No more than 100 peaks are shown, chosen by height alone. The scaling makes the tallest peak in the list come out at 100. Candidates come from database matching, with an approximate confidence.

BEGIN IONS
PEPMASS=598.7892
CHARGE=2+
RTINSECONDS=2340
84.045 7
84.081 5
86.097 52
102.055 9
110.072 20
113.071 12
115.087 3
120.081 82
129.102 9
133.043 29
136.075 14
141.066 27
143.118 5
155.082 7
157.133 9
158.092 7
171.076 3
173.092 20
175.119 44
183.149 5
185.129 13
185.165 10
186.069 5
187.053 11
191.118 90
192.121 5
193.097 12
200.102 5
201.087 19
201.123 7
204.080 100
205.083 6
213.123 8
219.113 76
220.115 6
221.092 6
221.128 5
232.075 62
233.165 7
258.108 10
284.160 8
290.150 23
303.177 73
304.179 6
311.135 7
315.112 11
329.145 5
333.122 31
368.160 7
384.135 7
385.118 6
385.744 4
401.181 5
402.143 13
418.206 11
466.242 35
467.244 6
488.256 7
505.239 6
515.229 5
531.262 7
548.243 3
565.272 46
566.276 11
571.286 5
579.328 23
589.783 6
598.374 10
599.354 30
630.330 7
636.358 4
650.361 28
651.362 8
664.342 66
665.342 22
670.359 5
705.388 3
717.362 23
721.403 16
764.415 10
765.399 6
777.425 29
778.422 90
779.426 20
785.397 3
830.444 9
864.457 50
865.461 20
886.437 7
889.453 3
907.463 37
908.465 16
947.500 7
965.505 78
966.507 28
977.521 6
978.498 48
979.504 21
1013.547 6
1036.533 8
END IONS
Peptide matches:
#1 C(cam)ATSLVFDGAR (confidence 99%)
Modifications: carbamidomethylation on C1
Calculated mass: 1195.5656 Da
Precursor error: -1.4 ppm
Bond coverage: 9 of 10
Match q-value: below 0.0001
Protein's organism: Frankia alni
Observed mass: 1195.564 Da
Residues the ladder does not order: G9-A10
Annotated peaks:
imm(L/I): 86.097
imm(F): 120.081
a1: 133.043
int. AT-H2O: 155.082
y1-NH3: 158.092
int. AT: 173.092
y1: 175.119
int. SL: 201.123
a2: 204.080
a2 13C: 205.083
b2: 232.075
y3: 303.177
y3 13C: 304.179
b3-H2O: 315.112
b3: 333.122
y4-NH3: 401.181
b4-H2O: 402.143
y4: 418.206
b5-H2O: 515.229
y5-NH3: 548.243
y5: 565.272
y5 13C: 566.276
p-H2O²⁺: 589.783
y6: 664.342
y6 13C: 665.342
y7: 777.425
y8: 864.457
y8 13C: 865.461
y9-H2O: 947.500
y9: 965.505
y9 13C: 966.507
y10: 1036.533
Probable second peptide in the scan: AFAEGAALGAYR/2 at m/z 598.81, with b2 219.113, b3 290.150, y4 466.242, y5 579.328, y6 650.361, y7 721.403, y8 778.422, y9 907.463, y10 978.498

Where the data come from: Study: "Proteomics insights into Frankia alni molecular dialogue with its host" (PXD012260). The origin of the sample is Frankia alni ACN14a. Experimental condition: strain: ACN14a. The proteins had been digested by trypsin. What were the spectra measured on? Q Exactive.